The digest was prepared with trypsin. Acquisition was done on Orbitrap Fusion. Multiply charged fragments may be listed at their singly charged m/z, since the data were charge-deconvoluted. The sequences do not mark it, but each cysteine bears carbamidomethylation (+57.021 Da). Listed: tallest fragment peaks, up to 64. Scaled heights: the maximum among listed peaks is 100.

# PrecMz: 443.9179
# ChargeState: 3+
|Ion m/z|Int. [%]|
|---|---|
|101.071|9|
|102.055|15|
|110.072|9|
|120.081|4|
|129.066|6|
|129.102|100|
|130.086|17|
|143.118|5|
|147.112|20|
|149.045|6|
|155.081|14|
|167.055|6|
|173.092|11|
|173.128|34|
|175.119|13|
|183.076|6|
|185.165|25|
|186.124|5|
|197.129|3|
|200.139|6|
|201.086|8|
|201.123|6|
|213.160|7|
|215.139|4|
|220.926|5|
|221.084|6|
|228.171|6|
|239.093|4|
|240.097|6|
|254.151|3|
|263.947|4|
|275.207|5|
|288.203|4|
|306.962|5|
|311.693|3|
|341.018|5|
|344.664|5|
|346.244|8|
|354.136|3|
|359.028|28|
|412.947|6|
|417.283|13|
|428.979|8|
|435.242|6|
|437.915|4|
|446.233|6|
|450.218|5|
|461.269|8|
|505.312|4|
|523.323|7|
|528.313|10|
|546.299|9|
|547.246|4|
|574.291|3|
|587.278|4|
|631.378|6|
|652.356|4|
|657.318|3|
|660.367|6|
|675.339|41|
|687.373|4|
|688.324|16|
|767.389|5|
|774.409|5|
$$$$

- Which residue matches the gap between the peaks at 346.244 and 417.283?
  The match is alanine (A): gap 71.039, residue mass 71.037.

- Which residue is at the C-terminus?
  Lysine, i.e. K.

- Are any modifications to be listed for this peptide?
  No modifications to list.

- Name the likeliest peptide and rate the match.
  EAVKLEDQAAKK [very strong]

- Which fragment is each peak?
  101.071: Imm-Q
102.055: a1
129.102: y1-18
130.086: y1-17
147.112: y1
173.092: a2
183.076: b2-18
201.086: b2
275.207: y2
346.244: y3
417.283: y4
437.915: precursor-18^3+
523.323: b5-18
528.313: y5-17
660.367: y6
767.389: b7-18

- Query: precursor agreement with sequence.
  theoretical_mz=443.9173; error=+1.4 ppm.

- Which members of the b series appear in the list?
  b2.